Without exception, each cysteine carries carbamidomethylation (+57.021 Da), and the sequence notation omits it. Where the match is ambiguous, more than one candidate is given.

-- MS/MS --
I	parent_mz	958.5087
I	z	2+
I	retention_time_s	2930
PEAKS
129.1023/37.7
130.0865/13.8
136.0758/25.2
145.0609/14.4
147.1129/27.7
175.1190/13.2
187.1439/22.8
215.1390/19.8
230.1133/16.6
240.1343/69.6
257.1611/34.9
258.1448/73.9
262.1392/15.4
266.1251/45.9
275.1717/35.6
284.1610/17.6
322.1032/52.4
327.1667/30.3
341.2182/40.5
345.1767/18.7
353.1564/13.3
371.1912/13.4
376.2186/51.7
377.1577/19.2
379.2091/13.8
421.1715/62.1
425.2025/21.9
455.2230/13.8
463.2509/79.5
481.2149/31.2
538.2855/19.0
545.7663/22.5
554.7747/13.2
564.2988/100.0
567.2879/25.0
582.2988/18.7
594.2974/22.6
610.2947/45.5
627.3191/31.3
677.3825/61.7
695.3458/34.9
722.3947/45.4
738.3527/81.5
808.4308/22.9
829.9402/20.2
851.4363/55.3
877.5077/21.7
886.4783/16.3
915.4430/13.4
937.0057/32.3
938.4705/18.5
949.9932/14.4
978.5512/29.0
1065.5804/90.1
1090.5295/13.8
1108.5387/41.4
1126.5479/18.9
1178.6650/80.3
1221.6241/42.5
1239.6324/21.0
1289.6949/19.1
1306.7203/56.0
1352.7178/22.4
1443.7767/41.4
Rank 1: (carb)-TISQHQISTSIITSTQK
Certainty: very high
Mods: carbamylation on the N-terminus
Chemical formula: C80H138N24O30
Calculated monoisotopic mass: 1915.0011 Da
Precursor mass error: +0.9 ppm
Explained intensity: 75%
Backbone bonds with an ion: 15 of 16
Protein match: NADH-ubiquinone oxidoreductase chain 5 (MT-ND5, P03915)
Location: 565-581
Precursor neutral mass: 1915.003 Da
Assignments: y5 564.2988, y10 1065.5804, b6 738.3527, y11 1178.6650, y4 463.2509, b2 258.1448, b2-H2O 240.1343, y6 677.3825, y12 1306.7203, b7 851.4363, y3 376.2186, internal-QH 266.1251, b5 610.2947, y13++ 722.3947, b11-H2O 1221.6241, b10-H2O 1108.5387, y13 1443.7767, y1-H2O 129.1023, y2 275.1717, y2-H2O 257.1611, internal-SQHQ 481.2149, b3-H2O 327.1667, y9 978.5512, y1 147.1129, internal-IT-CO 187.1439, b12 1352.7178, b11 1239.6324, y15++ 829.9402, internal-IT 215.1390, y12-NH3 1289.6949, b10 1126.5479, b3 345.1767, a5 582.2988, b8 938.4705, internal-TQ 230.1133, y16++ 886.4783, prec-NH3++ 949.9932, b1 145.0609, internal-HQI 379.2091, b4-H2O 455.2230, y1-NH3 130.0865, internal-SQH 353.1564, b10-H2O++ 554.7747

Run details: The sample originates from Homo sapiens. The protein sample was treated with trypsin for digestion. Fragmentation: HCD.